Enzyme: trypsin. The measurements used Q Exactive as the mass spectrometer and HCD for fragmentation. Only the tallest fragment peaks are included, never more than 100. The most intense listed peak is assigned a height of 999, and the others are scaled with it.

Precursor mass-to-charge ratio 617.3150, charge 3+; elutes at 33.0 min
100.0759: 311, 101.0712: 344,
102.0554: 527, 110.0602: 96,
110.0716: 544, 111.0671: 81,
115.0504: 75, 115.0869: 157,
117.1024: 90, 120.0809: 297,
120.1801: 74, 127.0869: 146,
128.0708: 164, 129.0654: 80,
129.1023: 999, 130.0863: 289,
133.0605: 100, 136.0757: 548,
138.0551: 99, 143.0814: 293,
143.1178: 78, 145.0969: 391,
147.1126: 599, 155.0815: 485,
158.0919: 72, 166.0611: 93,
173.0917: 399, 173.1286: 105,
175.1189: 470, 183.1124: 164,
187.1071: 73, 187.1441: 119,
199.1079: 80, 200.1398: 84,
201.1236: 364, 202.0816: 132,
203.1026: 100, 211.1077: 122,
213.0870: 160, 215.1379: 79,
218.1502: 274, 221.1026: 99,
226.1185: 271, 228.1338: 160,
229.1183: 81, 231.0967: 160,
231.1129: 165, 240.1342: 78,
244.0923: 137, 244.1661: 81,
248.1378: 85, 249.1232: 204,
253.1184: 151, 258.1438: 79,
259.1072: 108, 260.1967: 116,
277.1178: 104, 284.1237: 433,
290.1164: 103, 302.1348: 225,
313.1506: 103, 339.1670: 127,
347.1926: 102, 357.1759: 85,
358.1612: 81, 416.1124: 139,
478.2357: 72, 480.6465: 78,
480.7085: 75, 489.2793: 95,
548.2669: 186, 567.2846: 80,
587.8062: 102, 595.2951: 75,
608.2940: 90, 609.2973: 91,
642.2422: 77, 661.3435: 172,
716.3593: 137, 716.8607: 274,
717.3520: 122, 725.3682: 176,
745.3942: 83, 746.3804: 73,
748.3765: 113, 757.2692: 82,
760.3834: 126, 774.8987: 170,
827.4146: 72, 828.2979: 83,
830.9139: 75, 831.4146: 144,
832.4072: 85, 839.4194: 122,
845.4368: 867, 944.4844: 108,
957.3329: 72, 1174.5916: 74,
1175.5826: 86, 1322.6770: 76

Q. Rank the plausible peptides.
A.
* ATEVQFSNKPTVSNEAK, 0.99

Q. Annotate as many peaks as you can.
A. 101.0712 Q immonium, 102.0554 E immonium, 120.0809 F immonium, 129.1023 y(1)-H2O, 130.0863 y(1)-NH3, 145.0969 a(2), 147.1126 y(1), 155.0815 b(2)-H2O, 173.0917 b(2), 200.1398 y(2)-H2O, 201.1236 y(2)-NH3, 218.1502 y(2), 284.1237 b(3)-H2O, 302.1348 b(3), 339.1670 internal EVQ-H2O, 347.1926 y(3), 357.1759 internal EVQ, 548.2669 y(5), 587.8062 y(11)(2+), 661.3435 y(12)(2+), 716.3593 y(13)-H2O(2+), 716.8607 y(13)-NH3(2+), 725.3682 y(13)(2+), 748.3765 y(7), 774.8987 y(14)(2+), 830.9139 y(15)-NH3(2+), 831.4146 y(15)-NH3(2+)+i, 839.4194 y(15)(2+), 845.4368 y(8), 1174.5916 y(11)